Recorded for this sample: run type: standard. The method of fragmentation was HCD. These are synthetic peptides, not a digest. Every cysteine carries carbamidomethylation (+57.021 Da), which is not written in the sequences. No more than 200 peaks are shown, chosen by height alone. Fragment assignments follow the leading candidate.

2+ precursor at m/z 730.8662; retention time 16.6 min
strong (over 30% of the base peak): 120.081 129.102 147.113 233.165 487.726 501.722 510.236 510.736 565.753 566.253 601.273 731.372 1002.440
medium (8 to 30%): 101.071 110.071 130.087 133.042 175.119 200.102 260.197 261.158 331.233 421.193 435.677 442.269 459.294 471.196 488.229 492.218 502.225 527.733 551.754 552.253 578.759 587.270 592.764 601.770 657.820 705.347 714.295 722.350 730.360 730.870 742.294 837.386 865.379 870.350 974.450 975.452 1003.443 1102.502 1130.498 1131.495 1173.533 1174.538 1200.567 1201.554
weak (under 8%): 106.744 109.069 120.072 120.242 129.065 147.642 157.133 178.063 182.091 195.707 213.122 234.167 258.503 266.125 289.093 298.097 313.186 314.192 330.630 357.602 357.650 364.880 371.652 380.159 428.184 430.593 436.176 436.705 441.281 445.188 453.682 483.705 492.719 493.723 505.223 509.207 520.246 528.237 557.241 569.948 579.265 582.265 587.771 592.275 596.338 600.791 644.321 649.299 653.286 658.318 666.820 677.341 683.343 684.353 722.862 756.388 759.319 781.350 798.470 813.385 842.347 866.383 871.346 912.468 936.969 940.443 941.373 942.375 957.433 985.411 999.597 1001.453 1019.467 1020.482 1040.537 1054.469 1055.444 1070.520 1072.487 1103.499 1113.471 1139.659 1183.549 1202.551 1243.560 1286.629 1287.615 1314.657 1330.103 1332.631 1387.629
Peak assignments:
ion	m/z
y_1 +K	147.113
y_2 +L	260.197
y_3 +A	331.233
y_4 +Q	459.294
y_6 +CH	756.388
y_7 +R	912.468
y_8 +Q	1040.537
y_9 +C	1200.567
y_9^2+	600.791
b_2 +FL	261.158
b_3 +C	421.193
b_5 +QR	705.347
b_6 +C	865.379
b_7 +H	1002.440
b_7^2+	501.722
b_8 +Q	1130.498
b_8^2+	565.753
b_9 +A	1201.554
b_9^2+	601.273
b_10^2+ +L	657.820
y_1-H2O	129.102
y_1-NH3	130.087
y_4-H2O	441.281
y_4-NH3	442.269
y_9-NH3	1183.549
b_7-NH3	985.411
b_8-NH3	1113.471
b_8-NH3^2+	557.241
b_9-H2O^2+	592.275
b_9-NH3^2+	592.764
b_10-NH3^2+	649.299
a_2	233.165
a_6	837.386
a_7	974.450
a_8	1102.502
a_9	1173.533
p-NH3^2+	722.350
p^2+	730.870
internal QA	200.102
internal HQ	266.125
internal CH	298.097
internal QAL	313.186
immonium Q	101.071
immonium H	110.071
immonium F	120.081
immonium C(cam)	133.042
a_2 iso1	234.167
b_7^2+ iso1	502.225
b_8^2+ iso1	566.253
b_9^2+ iso1	601.770
b_10^2+ iso1	658.318
p^2+ iso1	731.372
b_6 iso1	866.383
a_7 iso1	975.452
b_7 iso1	1003.443
a_8 iso1	1103.499
b_8 iso1	1131.495
a_9 iso1	1174.538
b_9 iso1	1202.551
Likeliest peptide: FLCQRCHQALK (0.99)
Matched intensity: 59%
Bonds covered: 9 of 10